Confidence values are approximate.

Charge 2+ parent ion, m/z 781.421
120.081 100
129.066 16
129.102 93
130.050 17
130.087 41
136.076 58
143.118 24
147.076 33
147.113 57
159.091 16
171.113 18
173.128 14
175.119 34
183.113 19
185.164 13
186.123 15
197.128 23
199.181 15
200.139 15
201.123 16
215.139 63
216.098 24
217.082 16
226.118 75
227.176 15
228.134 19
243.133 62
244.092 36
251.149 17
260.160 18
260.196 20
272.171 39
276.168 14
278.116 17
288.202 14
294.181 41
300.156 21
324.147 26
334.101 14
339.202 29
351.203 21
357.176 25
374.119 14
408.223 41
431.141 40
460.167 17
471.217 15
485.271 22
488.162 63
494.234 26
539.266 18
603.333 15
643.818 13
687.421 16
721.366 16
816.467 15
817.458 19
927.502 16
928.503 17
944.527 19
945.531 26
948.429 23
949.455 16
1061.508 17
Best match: NELHNLLDKPQLQ
Conf.: confident, 99%
Elemental formula: C68H112N20O22
Backbone bonds with an ion: 7 of 12
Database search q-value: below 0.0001
Neutral mass: 1560.827 Da
Specificity: one end was not made by the enzyme
Order not shown by the fragments: N1-E2, N5-L6, L7-K9, P10-Q11
Ion assignments: 147.076 (y1+), 260.160 (y2+), 485.271 (y4+), 603.333 (y10++), 244.092 (b2+), 357.176 (b3+), 494.234 (b4+), 721.366 (b6+), 129.066 (y1-H2O+), 130.050 (y1-NH3+), 243.133 (y2-NH3+), 216.098 (a2+)

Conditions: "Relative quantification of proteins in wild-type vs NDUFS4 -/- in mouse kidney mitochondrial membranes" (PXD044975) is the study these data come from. Material from Mus musculus was analysed. Sample conditions: material: kidney mitochondrial membranes; genotype: Ndufs4 knockout (-/-); health: Leigh syndrome model; time: age 4-5 weeks. The sample was digested using trypsin. Fragmentation by HCD; spectra measured on Q Exactive HF.